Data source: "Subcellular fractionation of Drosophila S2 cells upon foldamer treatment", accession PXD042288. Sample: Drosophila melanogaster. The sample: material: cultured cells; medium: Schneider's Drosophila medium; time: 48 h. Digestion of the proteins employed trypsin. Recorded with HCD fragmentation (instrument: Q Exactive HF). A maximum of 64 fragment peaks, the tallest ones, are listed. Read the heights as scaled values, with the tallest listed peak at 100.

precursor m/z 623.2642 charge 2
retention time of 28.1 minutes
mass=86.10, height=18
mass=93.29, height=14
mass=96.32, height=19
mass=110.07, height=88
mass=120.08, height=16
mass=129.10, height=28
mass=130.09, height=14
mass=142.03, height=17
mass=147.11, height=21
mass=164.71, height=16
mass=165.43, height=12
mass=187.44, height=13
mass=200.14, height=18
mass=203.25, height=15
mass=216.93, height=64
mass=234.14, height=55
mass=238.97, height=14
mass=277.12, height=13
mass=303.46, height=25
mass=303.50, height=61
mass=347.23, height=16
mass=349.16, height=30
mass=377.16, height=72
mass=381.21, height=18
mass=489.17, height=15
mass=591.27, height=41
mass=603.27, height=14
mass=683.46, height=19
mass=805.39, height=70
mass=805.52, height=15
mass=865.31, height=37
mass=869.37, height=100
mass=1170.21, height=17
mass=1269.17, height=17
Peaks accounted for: y1 at 147.11 | y2 at 234.14 | y3 at 381.21 | y7 at 869.37 | b3 at 377.16 | b7 at 865.31 | y1-H2O at 129.10 | y1-NH3 at 130.09 | a3 at 349.16 | prec-CH4SO 2+ at 591.27 | int(PEM(+15.99)D) at 489.17 | imm H at 110.07 | imm F at 120.08
Likeliest peptide: (-17.03)-QQHPEM(+15.99)DFSK
Certainty: 0.90
Mods: cyclisation to pyroglutamate on the N-terminus and oxidation on M6; Theoretical neutral mass: 1244.5132 Da; Matched intensity: 52%; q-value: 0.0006; Protein match: Nuclear migration protein nudC (nudC, Q9VVA6); Position in protein: 319-328; Species: Drosophila melanogaster; Measured neutral mass: 1244.514 Da